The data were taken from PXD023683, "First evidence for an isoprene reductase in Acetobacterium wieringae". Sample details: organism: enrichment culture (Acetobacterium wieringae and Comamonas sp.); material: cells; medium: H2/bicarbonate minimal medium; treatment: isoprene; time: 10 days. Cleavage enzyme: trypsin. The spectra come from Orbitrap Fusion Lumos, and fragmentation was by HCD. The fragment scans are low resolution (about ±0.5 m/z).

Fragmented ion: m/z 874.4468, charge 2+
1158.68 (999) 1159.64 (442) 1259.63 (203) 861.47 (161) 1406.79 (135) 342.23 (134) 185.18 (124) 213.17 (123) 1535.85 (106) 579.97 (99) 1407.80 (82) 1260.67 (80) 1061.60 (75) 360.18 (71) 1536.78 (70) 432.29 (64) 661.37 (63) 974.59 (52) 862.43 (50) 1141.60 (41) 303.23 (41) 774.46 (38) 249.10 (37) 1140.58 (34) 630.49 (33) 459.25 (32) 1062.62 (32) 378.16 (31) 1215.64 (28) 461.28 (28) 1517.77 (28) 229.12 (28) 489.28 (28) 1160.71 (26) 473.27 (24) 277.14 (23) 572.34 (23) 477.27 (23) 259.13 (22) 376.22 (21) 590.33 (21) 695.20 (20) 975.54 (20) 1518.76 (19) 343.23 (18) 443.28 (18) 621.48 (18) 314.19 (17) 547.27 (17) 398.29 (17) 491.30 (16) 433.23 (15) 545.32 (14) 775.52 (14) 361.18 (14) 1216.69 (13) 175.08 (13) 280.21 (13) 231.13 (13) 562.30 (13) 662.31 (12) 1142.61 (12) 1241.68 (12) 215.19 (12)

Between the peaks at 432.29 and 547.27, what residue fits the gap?
The residue mass of aspartate (D) is 115.03, which matches the gap of 114.98.

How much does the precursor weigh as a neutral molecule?
1746.879 Da, the result of (m/z minus 1.00728) times 2.

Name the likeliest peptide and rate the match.
1. IVEFTPSLSINDEQR: 0.99

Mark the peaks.
a2 = 185.18, b2 = 213.17, y2 = 303.23, b3 = 342.23, y3 = 432.29, y3 13C = 433.23, a4 = 461.28, b4 = 489.28, y4 = 547.27, b5-H2O = 572.34, y10++ = 579.97, b5 = 590.33, y11++ = 630.49, y5 = 661.37, y5 13C = 662.31, y7 = 861.47, y7 13C = 862.43, y9 = 1061.60, y9 13C = 1062.62, y10-H2O = 1140.58, y10-NH3 = 1141.60, y10-NH3 13C = 1142.61, y10 = 1158.68, y10 13C = 1159.64, y11-H2O = 1241.68, y11 = 1259.63, y11 13C = 1260.67, y12 = 1406.79, y12 13C = 1407.80, y13-H2O = 1517.77, y13 = 1535.85, y13 13C = 1536.78